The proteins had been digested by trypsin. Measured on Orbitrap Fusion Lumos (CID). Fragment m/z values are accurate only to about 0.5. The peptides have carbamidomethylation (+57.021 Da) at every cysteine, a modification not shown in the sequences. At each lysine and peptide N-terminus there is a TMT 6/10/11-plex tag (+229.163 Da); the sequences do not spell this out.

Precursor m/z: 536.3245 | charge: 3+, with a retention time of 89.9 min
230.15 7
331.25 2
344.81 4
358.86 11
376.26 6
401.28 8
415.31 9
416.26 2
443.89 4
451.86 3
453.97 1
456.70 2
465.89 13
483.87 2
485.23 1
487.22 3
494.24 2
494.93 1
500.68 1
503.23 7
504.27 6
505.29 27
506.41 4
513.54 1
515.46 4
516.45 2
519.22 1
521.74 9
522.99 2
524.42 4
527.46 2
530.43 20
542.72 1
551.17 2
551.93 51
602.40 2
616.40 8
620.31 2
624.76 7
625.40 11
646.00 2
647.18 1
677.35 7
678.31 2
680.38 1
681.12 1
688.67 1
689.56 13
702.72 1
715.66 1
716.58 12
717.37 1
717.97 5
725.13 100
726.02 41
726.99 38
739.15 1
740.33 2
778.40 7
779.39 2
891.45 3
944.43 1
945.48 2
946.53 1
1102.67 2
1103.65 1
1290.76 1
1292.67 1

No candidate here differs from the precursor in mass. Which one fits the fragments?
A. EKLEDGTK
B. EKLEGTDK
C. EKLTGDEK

Result: C, EKLTGDEK. A count of matched b and y ions gives 8 for A, 8 for B and 15 for C.

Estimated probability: 0.99
Annotation:
- 358.86: b2 2+
- 376.26: y1
- 415.31: b3 2+
- 465.89: b4 2+
- 487.22: y2-H2O
- 494.24: b5 2+
- 505.29: y2
- 506.41: y2 M+1
- 530.43: precursor-H2O 3+
- 551.93: b6 2+
- 602.40: y3-H2O
- 620.31: y3
- 624.76: y7 2+
- 677.35: y4
- 678.31: y4 M+1
- 716.58: b2
- 778.40: y5
- 779.39: y5 M+1
- 891.45: y6
- 1102.67: b6
- 1103.65: b6 M+1